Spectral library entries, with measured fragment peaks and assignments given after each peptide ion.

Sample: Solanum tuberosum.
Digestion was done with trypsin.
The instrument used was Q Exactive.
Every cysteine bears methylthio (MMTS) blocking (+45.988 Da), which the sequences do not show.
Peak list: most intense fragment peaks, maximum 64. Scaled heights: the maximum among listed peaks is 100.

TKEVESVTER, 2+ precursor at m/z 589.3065
129.10 100.00
948.46 68.99 y8
819.42 37.65 y7
720.35 26.76 y6
230.15 22.61 b2
591.31 18.95 y5
175.12 16.78 y1
359.19 15.28 b3
930.45 11.46 y8-H2O
212.14 8.65 b2-H2O
341.18 6.85 b3-H2O
286.14 6.19
195.11 5.27
538.78 4.89 y9 2+
213.12 4.13 b2-NH3
405.21 3.87 y3
385.21 3.77
185.13 3.71
240.13 3.67
545.32 3.41
112.07 3.39
388.18 3.31 y3-NH3
504.28 3.09 y4
458.26 3.06 b4
702.34 3.03 y6-H2O
136.07 2.87
201.12 2.61
155.10 2.39
183.13 2.38
110.07 2.34
158.09 2.13 y1-NH3
211.12 2.01
229.12 1.95 EV internal
102.06 1.90 imm E
249.06 1.90
571.30 1.84
147.11 1.75
268.13 1.68
304.16 1.65 y2
257.12 1.63
324.15 1.62
580.30 1.54 precursor-H2O 2+
186.12 1.52
139.09 1.50
157.10 1.49
357.21 1.45
177.09 1.35
101.10 1.35
427.18 1.35
267.06 1.34
297.15 1.31
231.07 1.25
430.27 1.16 a4
159.09 1.15
529.77 1.15
801.41 1.14 y7-H2O
904.43 1.10
116.07 1.08
199.09 1.06
269.13 1.05
315.16 1.01
Posterior probability: 99%

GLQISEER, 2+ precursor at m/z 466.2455
143.12 100.00 a2
520.24 74.56 y4
101.07 74.46 imm Q
633.32 63.33 y5
304.16 40.92 y2
171.11 36.06 b2
761.38 35.60 y6
175.12 33.84 y1
744.35 24.52 y6-NH3
197.13 24.21
372.19 23.24 y6-H2O 2+
129.09 19.93
299.17 17.70 b3
136.08 13.17
147.10 13.10
196.15 11.19
120.08 11.00
214.16 10.14 LQ-CO internal
433.20 9.39 y3
251.07 8.15
110.07 7.68
743.37 7.48 y6-H2O
217.08 7.24 SE internal
185.14 7.20
312.17 6.96
287.14 6.92 y2-NH3
158.09 6.45 y1-NH3
149.02 6.24
225.11 5.97
102.05 5.48
157.11 5.43
502.22 5.41 y4-H2O
188.14 5.39
219.12 5.36
269.13 5.32
199.08 4.95
310.17 4.77
543.39 4.68
242.15 4.57 LQ internal
130.09 4.47
615.31 4.46 y5-H2O
116.07 4.02
247.13 3.83
112.09 3.80 imm R-NH3
191.12 3.74
189.09 3.69
503.21 3.62 y4-NH3
224.14 3.35
231.10 3.16
430.30 3.12
226.11 3.10
617.35 2.86
203.10 2.83
362.03 2.83
398.17 2.77
201.12 2.69 IS internal
115.08 2.65
415.19 2.63 y3-H2O
244.12 2.56
271.18 2.55 a3
246.18 2.55
346.12 2.33 SEE internal
215.14 2.29
260.62 2.26 y4 2+
Posterior probability: 99%

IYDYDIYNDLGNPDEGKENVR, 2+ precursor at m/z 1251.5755
1043.50 100.00 y9
392.18 75.00 b3
670.27 61.18 b5
136.08 60.06 imm Y
1214.58 53.03 y11
249.16 51.07 a2
831.43 47.44 y7
557.19 42.26 YDYD internal
175.12 37.55 y1
702.39 37.33 y6
394.12 37.26 DYD internal
277.15 33.23 b2
1327.66 30.83 y12
279.10 30.52 YD internal
201.12 29.76 DI-CO internal
507.21 27.25 DYDI internal
129.10 26.90
1719.80 24.90 y15
517.27 23.65 y4
1556.72 22.46 y14
388.23 22.25 y3
138.06 19.36
1157.55 19.13 y10
244.15 17.36
783.36 17.11 b6
204.09 16.80
251.11 16.09
1278.46 15.34
1442.69 15.15 y13
1754.73 15.10
147.11 13.17
916.94 12.82 y16 2+
314.21 12.68
173.12 12.34
229.12 12.28 DI internal
652.26 11.94 b5-H2O
642.27 11.60 a5
527.25 11.55 a4
120.08 11.24
226.14 11.20
620.29 10.97
624.26 10.80
1044.37 10.74
555.25 10.54 b4
168.07 10.49
946.44 10.22 y8
110.07 9.75
130.08 9.37
1055.99 9.36 y18 2+
274.18 9.17 y2
1001.40 9.11
923.42 9.03
1243.05 9.03 precursor-NH3 2+
505.26 8.94
738.33 8.36
755.36 8.35 a6
186.10 8.08
183.12 8.04
1494.63 7.97
1027.36 7.68
860.40 7.56 y15 2+
1197.54 7.52 y11-NH3
230.10 7.51
126.06 7.39
Posterior probability: 99%

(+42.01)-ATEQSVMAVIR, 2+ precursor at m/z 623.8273
120.08 100.00
219.15 84.77
775.45 76.56 y7
589.35 56.69 y5
247.14 49.85
903.51 46.51 y8
197.09 44.51 b2-H2O
136.08 37.96
326.14 37.30 b3-H2O
175.12 35.91 y1
688.42 33.62 y6
774.44 31.57
277.13 31.23
249.15 29.64
458.31 28.52 y4
387.24 26.59
215.10 24.66 b2
376.19 24.46
102.06 24.30
231.10 23.43
129.09 23.14
203.10 22.57
288.20 22.55 y2
110.07 22.25
1002.55 20.89
873.51 20.69
130.07 20.52
574.32 20.37
298.14 19.92
213.10 19.43
101.07 18.08
258.13 17.53
147.11 17.38
201.12 16.76
240.11 16.44
159.10 16.22
886.48 14.54 y8-NH3
541.23 14.28 b5-H2O
503.28 13.06
275.17 12.25
187.10 11.30
185.13 10.77
114.06 10.68 b1
344.15 10.60 b3
687.40 10.57
260.11 10.10
104.05 9.79 imm M
271.17 9.22 y2-NH3
122.01 9.00
294.18 8.28
359.15 8.14 TEQ internal
1032.55 8.14 y9
169.11 7.79
454.20 7.46
300.16 7.38
276.17 7.10
183.12 6.83
173.13 6.66
885.50 6.60 y8-H2O
253.10 6.48
242.15 6.41
257.16 6.35
472.24 6.16
500.26 6.03
Posterior probability: 99%